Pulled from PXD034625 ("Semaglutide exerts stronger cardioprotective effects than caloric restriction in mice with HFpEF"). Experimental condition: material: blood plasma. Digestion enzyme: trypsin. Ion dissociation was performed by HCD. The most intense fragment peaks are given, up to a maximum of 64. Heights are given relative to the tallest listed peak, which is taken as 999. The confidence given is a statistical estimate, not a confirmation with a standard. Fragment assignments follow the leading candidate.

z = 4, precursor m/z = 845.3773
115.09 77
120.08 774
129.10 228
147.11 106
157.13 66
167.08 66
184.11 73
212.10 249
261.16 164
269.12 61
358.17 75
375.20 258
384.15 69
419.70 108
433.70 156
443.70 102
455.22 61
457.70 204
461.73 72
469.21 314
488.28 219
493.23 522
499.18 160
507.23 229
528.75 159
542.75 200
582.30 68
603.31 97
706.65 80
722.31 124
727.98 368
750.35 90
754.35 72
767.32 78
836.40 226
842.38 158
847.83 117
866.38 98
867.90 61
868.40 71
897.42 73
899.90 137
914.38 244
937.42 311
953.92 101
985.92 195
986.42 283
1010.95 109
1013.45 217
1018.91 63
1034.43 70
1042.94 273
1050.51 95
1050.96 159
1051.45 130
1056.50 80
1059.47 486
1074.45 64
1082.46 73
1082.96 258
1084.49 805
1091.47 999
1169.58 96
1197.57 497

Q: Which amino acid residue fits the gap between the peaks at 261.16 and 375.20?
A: The gap amounts to 114.04; the matching residue is asparagine (N) at residue mass 114.04.

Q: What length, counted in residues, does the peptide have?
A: 30 amino acid residues.

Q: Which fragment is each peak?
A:
147.11	y1 +K
261.16	y2 +N
375.20	y3 +N
488.28	y4 +I
603.31	y5 +D
750.35	y6 +M(+15.99)
897.42	y7 +F
842.38	y14²⁺
899.90	y15²⁺ +D
985.92	y17²⁺ +GD
1042.94	y18²⁺ +N
1091.47	y19²⁺ +P
727.98	y19³⁺
582.30	b5
754.35	b7 +GD
914.38	b8 +C(+57.02)
457.70	b8²⁺
1013.45	b9 +V
507.23	b9²⁺
1084.49	b10 +A
542.75	b10²⁺
1197.57	b11 +L
129.10	y1-H2O
358.17	y3-NH3
867.90	y15-CH4SO²⁺
953.92	y17-CH4SO²⁺
1010.95	y18-CH4SO²⁺
1034.43	y18-NH3²⁺
1059.47	y19-CH4SO²⁺
1082.46	y19-H2O²⁺
1082.96	y19-NH3²⁺
1056.50	a10
1169.58	a11
184.11	PN-CO internal
212.10	PN internal
269.12	PNG internal
384.15	PNGD internal
499.18	PNGDD internal
120.08	immonium F
868.40	y15-CH4SO²⁺ M+1
986.42	y17²⁺ M+1

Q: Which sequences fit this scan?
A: FPSLHGDC(+57.02)VALPNGDDGEC(+57.02)RGNLFM(+15.99)DINNK [99%]

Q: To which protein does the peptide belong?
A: Kininogen-1 (Kng1, O08677), residues 210 to 239.

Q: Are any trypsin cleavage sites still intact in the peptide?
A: 1 left uncut: after R20.

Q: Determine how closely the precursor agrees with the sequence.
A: Since the calculated m/z is 845.3789, the error works out to -1.8 ppm.